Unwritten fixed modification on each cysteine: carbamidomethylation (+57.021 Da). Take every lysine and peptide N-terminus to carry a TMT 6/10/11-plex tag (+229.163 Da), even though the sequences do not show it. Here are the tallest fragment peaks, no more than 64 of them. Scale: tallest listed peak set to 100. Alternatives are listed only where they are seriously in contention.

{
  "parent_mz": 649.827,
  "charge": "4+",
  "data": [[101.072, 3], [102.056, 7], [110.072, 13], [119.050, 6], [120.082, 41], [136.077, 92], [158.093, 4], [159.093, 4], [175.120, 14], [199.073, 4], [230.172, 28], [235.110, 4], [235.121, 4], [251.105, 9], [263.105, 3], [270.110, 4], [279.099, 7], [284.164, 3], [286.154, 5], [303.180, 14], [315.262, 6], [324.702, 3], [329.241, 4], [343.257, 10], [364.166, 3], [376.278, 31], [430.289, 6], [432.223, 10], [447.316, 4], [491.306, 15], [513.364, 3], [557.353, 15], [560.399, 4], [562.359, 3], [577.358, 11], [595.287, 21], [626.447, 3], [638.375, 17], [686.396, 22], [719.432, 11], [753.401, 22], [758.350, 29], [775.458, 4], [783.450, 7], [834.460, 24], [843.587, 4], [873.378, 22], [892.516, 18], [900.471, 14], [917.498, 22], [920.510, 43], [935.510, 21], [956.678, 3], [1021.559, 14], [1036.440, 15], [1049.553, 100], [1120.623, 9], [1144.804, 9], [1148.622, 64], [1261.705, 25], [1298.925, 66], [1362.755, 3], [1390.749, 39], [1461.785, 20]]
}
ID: IVDEPHEVLEAVYDYYEQR
Est. probability: 99%
Other possibilities: none found
Modifications: only the fixed ones
Theoretical neutral mass: 2595.2696 Da
Bonds covered: 17 of 18
Measured neutral mass: 2595.279 Da
Stretches of unproven order: V2-D3
Matched peaks: 175.120 y1 | 303.180 y2 | 432.223 y3 | 595.287 y4 | 758.350 y5 | 873.378 y6 | 1036.440 y7 | 343.257 b1 | 557.353 b3 | 686.396 b4 | 783.450 b5 | 920.510 b6 | 1049.553 b7 | 1148.622 b8 | 1261.705 b9 | 1390.749 b10 | 1461.785 b11 | 158.093 y1-NH3 | 286.154 y2-NH3 | 315.262 a1 | 892.516 a6 | 1021.559 a7 | 1120.623 a8 | 1362.755 a10 | 235.121 int PH | 251.105 int YD-CO | 279.099 int YD | 364.166 int EPH | 101.072 imm Q | 102.056 imm E | 110.072 imm H | 136.077 imm Y | 230.172 tag ion

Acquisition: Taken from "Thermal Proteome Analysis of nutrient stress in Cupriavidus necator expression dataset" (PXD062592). The sample was prepared from Cupriavidus necator H16. Sample conditions: strain: H16; material: cells. Proteolysis: trypsin. Analysis was carried out on Q Exactive. These are deconvoluted peaks, so an ion of higher charge, the precursor included, can appear at its 1+ m/z.